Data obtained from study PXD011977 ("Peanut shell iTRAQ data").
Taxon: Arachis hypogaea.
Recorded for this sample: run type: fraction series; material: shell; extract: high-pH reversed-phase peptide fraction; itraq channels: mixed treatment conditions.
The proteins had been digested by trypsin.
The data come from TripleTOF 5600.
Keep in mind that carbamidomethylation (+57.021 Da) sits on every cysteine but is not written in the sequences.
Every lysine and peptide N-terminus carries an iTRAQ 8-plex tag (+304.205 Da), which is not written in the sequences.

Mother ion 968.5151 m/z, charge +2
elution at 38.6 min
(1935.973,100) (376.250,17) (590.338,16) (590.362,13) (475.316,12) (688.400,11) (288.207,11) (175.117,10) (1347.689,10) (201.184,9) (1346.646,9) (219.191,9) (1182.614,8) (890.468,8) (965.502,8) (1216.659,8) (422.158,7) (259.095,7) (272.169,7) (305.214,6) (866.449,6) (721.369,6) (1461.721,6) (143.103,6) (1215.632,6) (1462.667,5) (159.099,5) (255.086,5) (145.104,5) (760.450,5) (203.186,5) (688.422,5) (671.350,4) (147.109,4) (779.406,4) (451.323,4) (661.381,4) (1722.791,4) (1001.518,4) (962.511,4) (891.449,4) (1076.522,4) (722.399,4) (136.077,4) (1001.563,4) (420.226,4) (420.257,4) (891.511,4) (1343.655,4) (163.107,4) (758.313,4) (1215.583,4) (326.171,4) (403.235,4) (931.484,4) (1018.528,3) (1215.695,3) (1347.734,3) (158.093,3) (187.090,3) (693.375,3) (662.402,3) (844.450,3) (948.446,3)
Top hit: AVDMPLDSDVFAVPR (secure, 99%)
Modifications: only the fixed ones
Elemental formula: C79[13C]7H138N21[15N]O26S
Theoretical neutral mass: 1935.0079 Da
Error: +4.0 ppm
Explained intensity: 23%
Cleavages seen: 9 of 14
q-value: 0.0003
Organism: Arachis hypogaea
Peak assignments: 376.250 = b1; 590.338 = b3; 475.316 = b2; 175.117 = y1; 1347.689 = b10; 890.468 = y8; 272.169 = y2; 305.214 = intact tag; 1461.721 = y13; 1215.632 = y11; 688.422 = y6; 326.171 = internal PLD; 158.093 = y1-NH3